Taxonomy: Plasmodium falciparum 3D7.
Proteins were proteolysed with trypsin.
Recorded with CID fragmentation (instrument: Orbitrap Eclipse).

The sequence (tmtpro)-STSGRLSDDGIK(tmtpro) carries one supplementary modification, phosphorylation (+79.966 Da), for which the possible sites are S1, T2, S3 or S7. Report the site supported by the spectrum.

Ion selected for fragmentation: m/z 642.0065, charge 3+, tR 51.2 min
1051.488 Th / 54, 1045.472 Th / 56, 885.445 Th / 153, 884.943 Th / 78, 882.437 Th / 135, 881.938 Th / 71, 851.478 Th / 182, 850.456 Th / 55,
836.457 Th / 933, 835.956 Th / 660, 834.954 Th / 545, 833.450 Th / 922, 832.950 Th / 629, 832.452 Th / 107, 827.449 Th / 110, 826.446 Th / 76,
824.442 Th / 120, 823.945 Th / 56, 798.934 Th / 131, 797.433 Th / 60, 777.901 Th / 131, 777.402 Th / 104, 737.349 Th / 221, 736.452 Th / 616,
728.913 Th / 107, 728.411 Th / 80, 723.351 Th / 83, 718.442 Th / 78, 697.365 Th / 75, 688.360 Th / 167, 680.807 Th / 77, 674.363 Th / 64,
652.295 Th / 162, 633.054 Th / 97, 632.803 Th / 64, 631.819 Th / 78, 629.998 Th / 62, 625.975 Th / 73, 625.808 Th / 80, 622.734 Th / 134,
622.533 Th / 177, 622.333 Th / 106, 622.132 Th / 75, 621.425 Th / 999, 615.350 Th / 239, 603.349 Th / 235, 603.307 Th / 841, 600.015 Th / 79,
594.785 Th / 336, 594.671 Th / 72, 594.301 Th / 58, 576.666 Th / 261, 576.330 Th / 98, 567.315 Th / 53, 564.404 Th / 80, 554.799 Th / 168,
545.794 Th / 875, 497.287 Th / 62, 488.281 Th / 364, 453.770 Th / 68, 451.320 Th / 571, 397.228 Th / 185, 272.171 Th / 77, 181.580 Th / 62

S7, not S3, is consistent with b5^2 at 397.228 and b6^2 at 453.770. Placement on S7 fits b5^2 at 397.228 and b6^2 at 453.770; placement on T2 does not. The ions b5^2 at 397.228 and b6^2 at 453.770 fit S7 and not S1. Position of the modification: S7. Written out: (tmtpro)-STSGRLS(ph)DDGIK(tmtpro).

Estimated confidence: probable
Ions assigned:
| m/z | ion |
|---|---|
| 621.43 | y3 |
| 545.79 | b8-H3PO4^2 |
| 603.31 | b9-H3PO4^2 |
| 736.45 | y4 |
| 451.32 | y1 |
| 488.28 | b7-H3PO4^2 |
| 594.79 | b8^2 |
| 737.35 | b11^2 |
| 397.23 | b5^2 |
| 851.48 | y5 |
| 688.36 | b11-H3PO4^2 |
| 652.30 | b9^2 |
| 564.40 | y2 |
| 631.82 | b10-H3PO4^2 |
| 718.44 | y4-H2O |
| 680.81 | b10^2 |
| 453.77 | b6^2 |